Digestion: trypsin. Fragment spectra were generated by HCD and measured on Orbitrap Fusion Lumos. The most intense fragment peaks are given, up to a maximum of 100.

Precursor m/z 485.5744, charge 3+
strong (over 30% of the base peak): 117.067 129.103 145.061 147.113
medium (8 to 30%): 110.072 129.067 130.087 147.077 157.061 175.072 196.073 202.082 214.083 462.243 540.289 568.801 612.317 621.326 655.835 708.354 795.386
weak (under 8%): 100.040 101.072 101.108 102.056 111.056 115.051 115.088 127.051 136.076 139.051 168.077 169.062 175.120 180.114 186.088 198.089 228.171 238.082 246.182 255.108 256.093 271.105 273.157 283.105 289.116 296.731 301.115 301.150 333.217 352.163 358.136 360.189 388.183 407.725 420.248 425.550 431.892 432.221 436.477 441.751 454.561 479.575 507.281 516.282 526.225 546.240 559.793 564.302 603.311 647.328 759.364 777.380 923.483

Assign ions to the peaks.
147.113 y1+ +K
246.182 y2+ +V
333.217 y3+ +S
420.248 y4+ +S
507.281 y5+ +S
564.302 y6+ +G
621.326 y7+ +G
708.354 y8+ +S
795.386 y9+ +S
923.483 y10+ +K
462.243 y10++
540.289 y12++ +GV
568.801 y13++ +G
612.317 y14++ +S
655.835 y15++ +S
145.061 b2+ +GS
129.103 y1-H2O+
130.087 y1-NH3+
228.171 y2-H2O+
603.311 y7-H2O+
777.380 y9-H2O+
559.793 y13-H2O++
127.051 b2-H2O+
214.083 b3-H2O+
301.115 b4-H2O+
358.136 b5-H2O+
117.067 a2+
479.575 precursor-H2O+++
115.051 internal GG
147.077 internal SS-CO
157.061 internal SS-H2O
175.072 internal SS
202.082 internal SGG
289.116 internal SSGG
301.150 internal SGGV
360.189 internal KSSG
101.108 imm K

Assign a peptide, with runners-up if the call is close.
GSSSGGVKSSGGSSSVK
Posterior probability: 99%
Other candidates: -